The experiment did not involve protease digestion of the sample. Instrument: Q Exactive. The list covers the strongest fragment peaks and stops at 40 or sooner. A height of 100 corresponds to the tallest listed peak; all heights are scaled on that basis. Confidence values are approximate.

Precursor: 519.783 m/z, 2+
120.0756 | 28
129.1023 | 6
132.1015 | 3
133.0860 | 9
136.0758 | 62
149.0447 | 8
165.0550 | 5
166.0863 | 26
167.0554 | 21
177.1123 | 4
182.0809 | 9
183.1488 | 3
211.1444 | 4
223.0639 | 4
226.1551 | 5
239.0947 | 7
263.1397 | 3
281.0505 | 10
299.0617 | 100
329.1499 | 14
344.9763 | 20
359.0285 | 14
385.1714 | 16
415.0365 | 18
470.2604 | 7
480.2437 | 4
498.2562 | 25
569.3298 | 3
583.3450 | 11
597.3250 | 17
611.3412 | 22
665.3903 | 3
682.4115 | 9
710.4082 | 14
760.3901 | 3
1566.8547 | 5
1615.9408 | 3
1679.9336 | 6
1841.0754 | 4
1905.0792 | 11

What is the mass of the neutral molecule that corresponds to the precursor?
Applying (m/z − 1.00728) × 2 yields 1037.551 Da.

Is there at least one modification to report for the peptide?
No, none to report.

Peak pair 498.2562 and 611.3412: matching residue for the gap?
The spacing of 113.0850 matches leucine or isoleucine (L/I), whose residue mass is 113.0841.

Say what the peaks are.
y1 (166.0863), y2 (329.1499), b2 (211.1444), b5 (498.2562), b6 (611.3412), b7 (710.4082), b5-H2O (480.2437), a2 (183.1488), a5 (470.2604), a6 (583.3450), a7 (682.4115), int. PTGE (385.1714), int. PTGEIV (597.3250), imm Y (136.0758)

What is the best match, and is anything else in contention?
LPTGEIVYF (prob. 99%)

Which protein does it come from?
Echinoderm microtubule-associated protein-like 2 (EML2, O95834), residues 75 to 83.